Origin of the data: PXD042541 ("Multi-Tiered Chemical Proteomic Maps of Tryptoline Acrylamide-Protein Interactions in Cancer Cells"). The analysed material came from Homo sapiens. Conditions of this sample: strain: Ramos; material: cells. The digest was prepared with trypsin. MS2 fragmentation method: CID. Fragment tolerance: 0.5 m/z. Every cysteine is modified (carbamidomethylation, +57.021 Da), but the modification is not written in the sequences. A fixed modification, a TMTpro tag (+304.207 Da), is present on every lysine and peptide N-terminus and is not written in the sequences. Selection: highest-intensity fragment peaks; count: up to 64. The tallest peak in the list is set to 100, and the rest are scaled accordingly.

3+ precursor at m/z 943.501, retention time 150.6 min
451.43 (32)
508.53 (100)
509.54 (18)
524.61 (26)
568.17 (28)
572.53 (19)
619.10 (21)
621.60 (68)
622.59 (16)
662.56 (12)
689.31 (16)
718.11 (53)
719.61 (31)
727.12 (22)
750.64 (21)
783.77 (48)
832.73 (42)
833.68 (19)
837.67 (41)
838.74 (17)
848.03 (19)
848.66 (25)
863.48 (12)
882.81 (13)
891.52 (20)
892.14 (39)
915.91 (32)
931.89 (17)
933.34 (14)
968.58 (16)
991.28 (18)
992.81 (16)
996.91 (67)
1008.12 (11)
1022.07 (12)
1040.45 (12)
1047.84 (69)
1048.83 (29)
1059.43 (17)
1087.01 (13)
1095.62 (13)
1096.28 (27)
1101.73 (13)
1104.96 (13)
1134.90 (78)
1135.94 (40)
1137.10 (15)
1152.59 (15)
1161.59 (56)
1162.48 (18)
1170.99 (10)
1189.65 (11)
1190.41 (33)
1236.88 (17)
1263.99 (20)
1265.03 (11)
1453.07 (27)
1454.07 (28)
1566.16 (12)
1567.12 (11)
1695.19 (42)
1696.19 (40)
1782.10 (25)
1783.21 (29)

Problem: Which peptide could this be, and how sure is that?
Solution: GPLFLCEDSELESPLSELGK
Match confidence: 0.99

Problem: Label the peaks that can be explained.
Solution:
451.43  y1
508.53  y2
509.54  y2 isotope
524.61  y7(2+)
568.17  y8(2+)
572.53  b3
619.10  b8(2+)
621.60  y3
622.59  y3 isotope
662.56  b9(2+)
689.31  y10(2+)
718.11  b10-H2O(2+)
719.61  b4
727.12  b10(2+)
750.64  y4
783.77  b11(2+)
832.73  b5
833.68  b5 isotope
837.67  y5
838.74  y5 isotope
848.03  b12(2+)
882.81  b13-H2O(2+)
891.52  b13(2+)
992.81  b6
996.91  b15(2+)
1040.45  b16(2+)
1047.84  y7
1048.83  y7 isotope
1104.96  b17(2+)
1134.90  y8
1135.94  y8 isotope
1189.65  b19(2+)
1236.88  b8
1263.99  y9
1265.03  y9 isotope
1782.10  b13
1783.21  b13 isotope

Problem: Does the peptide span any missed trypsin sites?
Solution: Missed cleavages: none.

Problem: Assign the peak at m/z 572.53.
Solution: The peak at m/z 572.53 is b3: the first 3 residues (GPL), charge 1+.

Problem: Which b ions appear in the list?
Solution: b3, b4, b5, b6, b8, b9, b10, b11, b12, b13, b15, b16, b17 and b19.